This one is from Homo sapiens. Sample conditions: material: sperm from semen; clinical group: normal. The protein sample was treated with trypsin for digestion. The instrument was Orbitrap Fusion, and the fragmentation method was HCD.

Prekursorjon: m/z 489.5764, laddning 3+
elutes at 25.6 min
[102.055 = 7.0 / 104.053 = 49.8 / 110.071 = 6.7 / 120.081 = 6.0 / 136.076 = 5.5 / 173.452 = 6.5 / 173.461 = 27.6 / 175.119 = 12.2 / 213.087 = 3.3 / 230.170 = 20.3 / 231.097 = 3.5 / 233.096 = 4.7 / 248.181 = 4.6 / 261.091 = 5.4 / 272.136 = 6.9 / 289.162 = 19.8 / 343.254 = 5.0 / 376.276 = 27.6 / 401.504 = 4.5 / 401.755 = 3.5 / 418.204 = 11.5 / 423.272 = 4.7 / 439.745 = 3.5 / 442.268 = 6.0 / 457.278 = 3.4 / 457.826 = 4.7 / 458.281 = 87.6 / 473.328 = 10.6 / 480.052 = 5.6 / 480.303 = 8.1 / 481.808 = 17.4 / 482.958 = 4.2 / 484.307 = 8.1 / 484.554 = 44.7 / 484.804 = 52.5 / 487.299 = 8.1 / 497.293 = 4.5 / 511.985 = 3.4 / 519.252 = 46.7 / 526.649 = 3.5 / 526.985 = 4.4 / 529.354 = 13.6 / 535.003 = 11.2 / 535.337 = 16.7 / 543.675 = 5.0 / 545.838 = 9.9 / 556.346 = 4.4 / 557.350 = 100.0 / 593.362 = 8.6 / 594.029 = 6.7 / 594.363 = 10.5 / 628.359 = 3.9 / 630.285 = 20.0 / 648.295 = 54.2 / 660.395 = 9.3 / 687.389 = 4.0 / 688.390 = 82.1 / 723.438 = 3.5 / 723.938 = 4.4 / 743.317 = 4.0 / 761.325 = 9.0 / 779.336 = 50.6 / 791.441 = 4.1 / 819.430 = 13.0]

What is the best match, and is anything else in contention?
[TMT6plex]-LDVMMETENR
Estimated confidence: 99%

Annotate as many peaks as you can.
y1 at 175.119 | y2 at 289.162 | y3 at 418.204 | y4 at 519.252 | y5 at 648.295 | y6 at 779.336 | b1 at 343.254 | b2 at 458.281 | b3 at 557.350 | b4 at 688.390 | b5 at 819.430 | y2-NH3 at 272.136 | y5-H2O at 630.285 | y6-H2O at 761.325 | a3 at 529.354 | a4 at 660.395 | a5 at 791.441 | int(ET-H2O) at 213.087 | int(ET) at 231.097 | int(ME-CO) at 233.096 | int(ME) at 261.091 | immonium E at 102.055 | immonium M at 104.053 | tag ion at 230.170

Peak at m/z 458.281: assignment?
Peak m/z 458.281 -> b2: the first 2 residues (LD), charge 1+.

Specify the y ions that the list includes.
y1, y2, y3, y4, y5 and y6.